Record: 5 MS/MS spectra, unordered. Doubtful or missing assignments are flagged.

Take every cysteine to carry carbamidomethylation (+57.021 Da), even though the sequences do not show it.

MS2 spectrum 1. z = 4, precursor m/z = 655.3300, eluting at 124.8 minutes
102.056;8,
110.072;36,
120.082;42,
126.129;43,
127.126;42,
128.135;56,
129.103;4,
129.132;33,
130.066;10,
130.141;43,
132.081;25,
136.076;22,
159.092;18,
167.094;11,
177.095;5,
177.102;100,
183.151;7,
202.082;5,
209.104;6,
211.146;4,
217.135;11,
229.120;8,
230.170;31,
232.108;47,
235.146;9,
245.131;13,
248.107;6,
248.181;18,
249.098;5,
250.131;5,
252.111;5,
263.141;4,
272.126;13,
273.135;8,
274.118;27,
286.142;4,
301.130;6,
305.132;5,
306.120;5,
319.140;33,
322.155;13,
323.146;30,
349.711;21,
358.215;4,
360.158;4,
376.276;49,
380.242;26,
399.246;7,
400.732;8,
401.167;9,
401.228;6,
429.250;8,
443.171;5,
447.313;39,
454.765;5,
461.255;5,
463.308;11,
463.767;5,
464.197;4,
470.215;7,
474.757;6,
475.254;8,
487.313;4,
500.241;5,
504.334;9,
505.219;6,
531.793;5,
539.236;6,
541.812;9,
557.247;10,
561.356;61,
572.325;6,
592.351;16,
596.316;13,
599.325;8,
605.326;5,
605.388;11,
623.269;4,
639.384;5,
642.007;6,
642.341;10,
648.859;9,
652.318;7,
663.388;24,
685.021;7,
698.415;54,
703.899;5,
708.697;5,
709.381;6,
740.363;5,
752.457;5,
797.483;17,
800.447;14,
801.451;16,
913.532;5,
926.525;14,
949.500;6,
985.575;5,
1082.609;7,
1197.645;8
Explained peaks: 698.415 y6, 349.711 y6++, 797.483 y7, 399.246 y7++, 926.525 y8, 463.767 y8++, 1082.609 y10, 541.812 y10++, 1197.645 y11, 599.325 y11++, 648.859 y12++, 129.103 y1-H2O, 454.765 y8-H2O++, 102.056 a1, 110.072 imm H, 120.082 imm F, 136.076 imm Y, 159.092 imm W
Call: EDPEVQFKWYVDGVEVHNAKTK
Certainty: toss-up, 60%
Next best: none in contention

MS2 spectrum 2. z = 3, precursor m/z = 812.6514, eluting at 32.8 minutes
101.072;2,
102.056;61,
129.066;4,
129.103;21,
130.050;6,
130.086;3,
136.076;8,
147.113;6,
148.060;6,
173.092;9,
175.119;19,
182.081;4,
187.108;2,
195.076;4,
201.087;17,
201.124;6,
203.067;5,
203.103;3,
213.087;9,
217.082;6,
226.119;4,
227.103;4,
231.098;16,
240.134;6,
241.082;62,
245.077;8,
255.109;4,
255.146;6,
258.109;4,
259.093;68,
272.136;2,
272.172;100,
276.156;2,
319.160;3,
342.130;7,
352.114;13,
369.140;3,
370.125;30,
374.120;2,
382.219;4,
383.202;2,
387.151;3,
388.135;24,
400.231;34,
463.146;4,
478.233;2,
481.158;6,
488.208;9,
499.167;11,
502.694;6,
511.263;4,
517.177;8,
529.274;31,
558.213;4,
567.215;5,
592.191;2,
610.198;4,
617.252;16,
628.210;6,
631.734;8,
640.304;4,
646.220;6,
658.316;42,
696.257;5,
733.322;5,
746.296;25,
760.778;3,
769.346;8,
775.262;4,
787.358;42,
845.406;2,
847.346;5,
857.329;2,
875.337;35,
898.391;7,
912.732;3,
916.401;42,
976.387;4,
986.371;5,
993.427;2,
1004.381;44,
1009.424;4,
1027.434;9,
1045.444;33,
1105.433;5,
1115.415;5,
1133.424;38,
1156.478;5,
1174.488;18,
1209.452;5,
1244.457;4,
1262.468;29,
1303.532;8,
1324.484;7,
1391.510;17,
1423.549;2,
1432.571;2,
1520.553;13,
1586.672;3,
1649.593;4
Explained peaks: 175.119 y1, 272.172 y2, 400.231 y3, 529.274 y4, 658.316 y5, 787.358 y6, 916.401 y7, 1045.444 y8, 1174.488 y9, 1303.532 y10, 1432.571 y11, 272.136 b2, 488.208 b4, 617.252 b5, 746.296 b6, 875.337 b7, 1004.381 b8, 502.694 b8++, 1133.424 b9, 567.215 b9++, 1262.468 b10, 631.734 b10++, 1391.510 b11, 696.257 b11++, 1520.553 b12, 760.778 b12++, 1649.593 b13, 255.146 y2-NH3, 382.219 y3-H2O, 383.202 y3-NH3, 511.263 y4-H2O, 640.304 y5-H2O, 769.346 y6-H2O, 898.391 y7-H2O, 1027.434 y8-H2O, 1156.478 y9-H2O, 255.109 b2-NH3, 857.329 b7-H2O, 986.371 b8-H2O, 1115.415 b9-H2O, 558.213 b9-H2O++, 1244.457 b10-H2O, 847.346 a7, 976.387 a8, 1105.433 a9, 217.082 SE internal, 226.119 QP internal, 231.098 EE-CO internal, 241.082 EE-H2O internal, 258.109 EQ internal, 259.093 EE internal, 369.140 EEQ-H2O internal, 370.125 EEE-H2O internal, 387.151 EEQ internal, 388.135 EEE internal, 517.177 EEEE internal, 101.072 imm Q, 102.056 imm E
Call: DRSEEEEEEEEEEEEEQPR
Certainty: near certain, 99%
Next best: none in contention
Error: -1.8 ppm
Bond coverage: 16 of 18

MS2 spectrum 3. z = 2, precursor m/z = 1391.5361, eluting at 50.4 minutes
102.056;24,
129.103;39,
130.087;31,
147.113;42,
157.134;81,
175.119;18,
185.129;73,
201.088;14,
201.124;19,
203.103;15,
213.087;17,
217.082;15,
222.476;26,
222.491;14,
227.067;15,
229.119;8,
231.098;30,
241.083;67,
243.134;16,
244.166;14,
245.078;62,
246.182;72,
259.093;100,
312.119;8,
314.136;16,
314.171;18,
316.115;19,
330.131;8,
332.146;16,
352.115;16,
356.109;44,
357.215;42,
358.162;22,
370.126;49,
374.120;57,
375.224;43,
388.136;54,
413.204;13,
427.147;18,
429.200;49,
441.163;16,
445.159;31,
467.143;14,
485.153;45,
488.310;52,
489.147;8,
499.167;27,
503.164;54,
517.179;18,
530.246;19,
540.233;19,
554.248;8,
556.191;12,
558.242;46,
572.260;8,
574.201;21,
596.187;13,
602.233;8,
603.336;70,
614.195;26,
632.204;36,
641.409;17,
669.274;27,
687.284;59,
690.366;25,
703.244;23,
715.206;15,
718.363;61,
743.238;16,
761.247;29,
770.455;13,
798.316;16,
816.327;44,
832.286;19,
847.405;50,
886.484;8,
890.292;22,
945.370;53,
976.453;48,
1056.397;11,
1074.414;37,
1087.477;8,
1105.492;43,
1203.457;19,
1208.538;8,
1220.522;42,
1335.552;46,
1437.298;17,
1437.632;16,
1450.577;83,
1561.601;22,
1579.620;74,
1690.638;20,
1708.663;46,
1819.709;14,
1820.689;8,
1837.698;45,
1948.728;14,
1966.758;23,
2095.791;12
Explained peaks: 147.113 y1, 246.182 y2, 375.224 y3, 488.310 y4, 603.336 y5, 718.363 y6, 847.405 y7, 976.453 y8, 1105.492 y9, 1220.522 y10, 1335.552 y11, 1450.577 y12, 1579.620 y13, 1708.663 y14, 1837.698 y15, 1966.758 y16, 2095.791 y17, 185.129 b2, 314.171 b3, 429.200 b4, 558.242 b5, 687.284 b6, 816.327 b7, 945.370 b8, 1074.414 b9, 1203.457 b10, 129.103 y1-H2O, 130.087 y1-NH3, 357.215 y3-H2O, 1087.477 y9-H2O, 1561.601 y13-H2O, 1690.638 y14-H2O, 1820.689 y15-NH3, 1948.728 y16-H2O, 540.233 b5-H2O, 669.274 b6-H2O, 798.316 b7-H2O, 1056.397 b9-H2O, 157.134 a2, 530.246 a5, 201.124 DL-CO internal, 217.082 ED-CO internal, 227.067 ED-H2O internal, 229.119 DL internal, 231.098 EE-CO internal, 241.083 EE-H2O internal, 243.134 IE internal, 245.078 ED internal, 259.093 EE internal, 356.109 EDE-H2O internal, 358.162 IED internal, 370.126 EEE-H2O internal, 374.120 EDE internal, 388.136 EEE internal, 489.147 EEDD internal, 503.164 EDEE internal, 517.179 EEEE internal, 102.056 imm E
Call: AIEDEEEEEEEDDDEEEDDLEVK
Certainty: near certain, 99%
Next best: none in contention
Error: +2.0 ppm
Bond coverage: 21 of 22

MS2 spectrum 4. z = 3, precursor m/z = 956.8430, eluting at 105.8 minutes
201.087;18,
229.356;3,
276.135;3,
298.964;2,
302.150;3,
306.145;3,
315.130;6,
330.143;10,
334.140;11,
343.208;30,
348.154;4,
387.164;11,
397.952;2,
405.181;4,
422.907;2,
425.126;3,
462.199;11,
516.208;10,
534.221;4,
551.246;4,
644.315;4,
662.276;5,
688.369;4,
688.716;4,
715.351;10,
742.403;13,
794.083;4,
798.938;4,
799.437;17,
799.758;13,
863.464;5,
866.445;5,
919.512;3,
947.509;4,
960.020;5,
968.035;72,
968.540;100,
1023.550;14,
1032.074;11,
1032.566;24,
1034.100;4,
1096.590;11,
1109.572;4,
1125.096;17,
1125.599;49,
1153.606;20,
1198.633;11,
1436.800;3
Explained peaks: 343.208 y3, 644.315 y5, 715.351 y6, 1153.606 y10, 742.403 y13++, 798.938 y14++, 919.512 y16++, 968.035 y17++, 1032.074 y18++, 1096.590 y19++, 1125.096 y20++, 1198.633 y21++, 1023.550 y18-NH3++, 276.135 AFG internal, 315.130 GEQ internal, 330.143 EAF-H2O internal, 334.140 FGE internal, 348.154 EAF internal, 462.199 FGEQ internal, 968.540 y17++ isotope, 1032.566 y18++ isotope
Call: [Carbamyl]-TKEAFGEQPLQLTTKPDLLAWDPAR
Certainty: very likely, 90%
Next best: none in contention
Error: +8.9 ppm
Bond coverage: 12 of 24

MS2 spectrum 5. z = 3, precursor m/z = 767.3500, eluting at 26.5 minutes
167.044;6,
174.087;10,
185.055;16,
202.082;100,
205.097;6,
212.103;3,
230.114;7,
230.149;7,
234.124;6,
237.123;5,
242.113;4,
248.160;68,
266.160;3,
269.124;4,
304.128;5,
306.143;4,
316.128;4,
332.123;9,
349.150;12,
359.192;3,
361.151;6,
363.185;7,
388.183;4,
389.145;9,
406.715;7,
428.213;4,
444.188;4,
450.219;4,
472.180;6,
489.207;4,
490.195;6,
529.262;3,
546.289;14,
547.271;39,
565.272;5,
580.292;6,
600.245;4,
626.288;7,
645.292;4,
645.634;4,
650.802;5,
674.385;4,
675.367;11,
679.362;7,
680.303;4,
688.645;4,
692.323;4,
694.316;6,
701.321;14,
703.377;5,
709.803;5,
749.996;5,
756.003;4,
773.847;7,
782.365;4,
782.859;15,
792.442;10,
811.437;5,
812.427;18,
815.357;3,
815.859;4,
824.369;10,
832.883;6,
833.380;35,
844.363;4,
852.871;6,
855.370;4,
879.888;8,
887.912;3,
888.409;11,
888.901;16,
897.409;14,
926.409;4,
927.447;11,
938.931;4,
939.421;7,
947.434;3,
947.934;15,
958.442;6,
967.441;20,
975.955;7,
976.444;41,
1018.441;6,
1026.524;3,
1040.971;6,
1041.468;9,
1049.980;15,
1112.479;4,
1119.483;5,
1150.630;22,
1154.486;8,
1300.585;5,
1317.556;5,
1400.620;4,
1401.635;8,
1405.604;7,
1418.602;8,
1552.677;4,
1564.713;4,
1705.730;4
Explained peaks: 248.160 y2, 363.185 y3, 450.219 y4, 547.271 y5, 675.367 y6, 812.427 y7, 406.715 y7++, 927.447 y8, 1026.524 y9, 1300.585 y11, 650.802 y11++, 1401.635 y12, 701.321 y12++, 1564.713 y13, 782.859 y13++, 833.380 y14++, 897.409 y15++, 947.934 y16++, 976.444 y17++, 1049.980 y18++, 202.082 b2, 349.150 b3, 230.149 y2-H2O, 529.262 y5-H2O, 692.323 y12-H2O++, 773.847 y13-H2O++, 824.369 y14-H2O++, 888.409 y15-H2O++, 888.901 y15-NH3++, 938.931 y16-H2O++, 939.421 y16-NH3++, 967.441 y17-H2O++, 1040.971 y18-H2O++, 1041.468 y18-NH3++, 185.055 b2-NH3, 332.123 b3-NH3, 389.145 b4-NH3, 489.207 b5-H2O, 490.195 b5-NH3, 174.087 a2, 205.097 FG internal, 212.103 TQ-H2O internal, 230.114 TQ internal, 266.160 HK internal, 306.143 FGT internal, 388.183 GTQT internal, 428.213 KPSN[Deamidated] internal
Call: SNFGTQTYTCNVDHKPSN[Deamidated]TK
Certainty: near certain, 99%
Next best: none in contention
Error: +4.6 ppm
Bond coverage: 16 of 19

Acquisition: Taxonomy: Homo sapiens. Spectra were acquired by HCD fragmentation.